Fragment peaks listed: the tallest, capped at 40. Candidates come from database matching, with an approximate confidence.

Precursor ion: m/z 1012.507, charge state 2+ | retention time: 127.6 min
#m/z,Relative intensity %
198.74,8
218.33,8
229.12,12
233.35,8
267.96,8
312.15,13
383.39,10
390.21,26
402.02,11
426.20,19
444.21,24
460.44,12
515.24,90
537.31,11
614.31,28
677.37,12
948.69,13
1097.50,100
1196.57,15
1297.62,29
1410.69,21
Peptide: [+27.9949]-TVTNAVITVPAYFNDSQR
Conf.: 0.40
Could also be: another sequence or form (0.60)
Fragment matches: 390.21 (y3); 1097.50 (y9); 1196.57 (y10); 1297.62 (y11); 1410.69 (y12); 229.12 (b2); 444.21 (b4); 515.24 (b5); 614.31 (b6); 312.15 (b3-H2O); 426.20 (b4-H2O)

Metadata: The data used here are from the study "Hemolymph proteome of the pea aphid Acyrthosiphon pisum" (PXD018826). Species sampled: Acyrthosiphon pisum. The study asks whether facultative bacterial symbionts of the pea aphid affect phenoloxidase, a key innate immune enzyme, in hemolymph under normal and stressed conditions. For the proteomics part, cell-free hemolymph pooled from adults of one aphid clone was separated on 2D gels and major spots were identified by LC-MS/MS. Sample details: strain: LL01; material: hemolymph; extract: hemolymph supernatant, 2D gel spot, trypsin digest; fraction: 2D gel spot 7. Protease for the digest: trypsin. Spectra were acquired on Q Exactive.